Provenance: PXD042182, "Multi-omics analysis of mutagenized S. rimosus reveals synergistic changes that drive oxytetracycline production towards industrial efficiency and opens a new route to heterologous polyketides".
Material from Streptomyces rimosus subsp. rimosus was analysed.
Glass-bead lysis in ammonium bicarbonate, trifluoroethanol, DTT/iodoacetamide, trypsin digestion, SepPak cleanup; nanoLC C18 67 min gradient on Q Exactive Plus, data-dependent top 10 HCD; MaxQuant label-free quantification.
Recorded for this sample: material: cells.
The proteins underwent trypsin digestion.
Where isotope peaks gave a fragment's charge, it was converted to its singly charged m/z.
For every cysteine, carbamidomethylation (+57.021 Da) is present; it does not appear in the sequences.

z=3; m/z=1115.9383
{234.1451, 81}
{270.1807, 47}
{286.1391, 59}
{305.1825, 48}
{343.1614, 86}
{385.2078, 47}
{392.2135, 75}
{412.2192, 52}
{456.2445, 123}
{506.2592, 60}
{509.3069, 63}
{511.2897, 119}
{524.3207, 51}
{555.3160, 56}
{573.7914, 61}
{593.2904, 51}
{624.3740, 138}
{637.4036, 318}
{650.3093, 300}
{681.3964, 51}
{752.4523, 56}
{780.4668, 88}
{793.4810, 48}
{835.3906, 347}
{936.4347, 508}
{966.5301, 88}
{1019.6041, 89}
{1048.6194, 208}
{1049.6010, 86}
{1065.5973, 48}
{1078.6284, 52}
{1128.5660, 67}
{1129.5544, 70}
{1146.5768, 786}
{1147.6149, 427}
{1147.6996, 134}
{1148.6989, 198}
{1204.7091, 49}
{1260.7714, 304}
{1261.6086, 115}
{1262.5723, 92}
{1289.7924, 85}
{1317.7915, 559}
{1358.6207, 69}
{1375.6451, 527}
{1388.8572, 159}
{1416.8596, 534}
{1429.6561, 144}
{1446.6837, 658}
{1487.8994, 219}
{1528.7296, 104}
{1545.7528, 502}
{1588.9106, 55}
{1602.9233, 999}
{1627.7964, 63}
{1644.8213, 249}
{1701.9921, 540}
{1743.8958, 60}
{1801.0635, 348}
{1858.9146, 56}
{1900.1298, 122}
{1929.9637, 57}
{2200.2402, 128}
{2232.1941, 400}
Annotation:
mz,ion
234.1451,y2
305.1825,y3
392.2135,y4
506.2592,y5
593.2904,y6
650.3093,y7
835.3906,y9
936.4347,y10
1146.5768,y12
573.7914,y12(2+)
1261.6086,y13
1375.6451,y14
1446.6837,y15
1545.7528,y16
1644.8213,y17
1743.8958,y18
1858.9146,y19
1929.9637,y20
524.3207,b5
637.4036,b6
1048.6194,b11
1260.7714,b13
1317.7915,b14
1416.8596,b15
1487.8994,b16
1602.9233,b17
1701.9921,b18
1801.0635,b19
1900.1298,b20
2200.2402,b23
1128.5660,y12-H2O
1129.5544,y12-NH3
1358.6207,y14-NH3
1429.6561,y15-NH3
1528.7296,y16-NH3
1627.7964,y17-NH3
1289.7924,a14
1388.8572,a15
270.1807,int GLV
286.1391,int VAD
343.1614,int GVAD
385.2078,int VADV
412.2192,int PSGGL
509.3069,int PIGQL
511.2897,int PSGGLV
Best match: KPIGQLPSGGLVLGVADVVVANDPITGQGSNSASK [99%]
Modified residues: none
Monoisotopic mass: 3344.7940 Da
Cleavages seen: 22 of 34
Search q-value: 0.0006
Taxon: Streptomyces rimosus
Neutral mass: 3344.793 Da
Order not fixed by the main ion series: K1-Q5, P7-L11, V12-L13, P24-I25, G27-Q28, S34-K35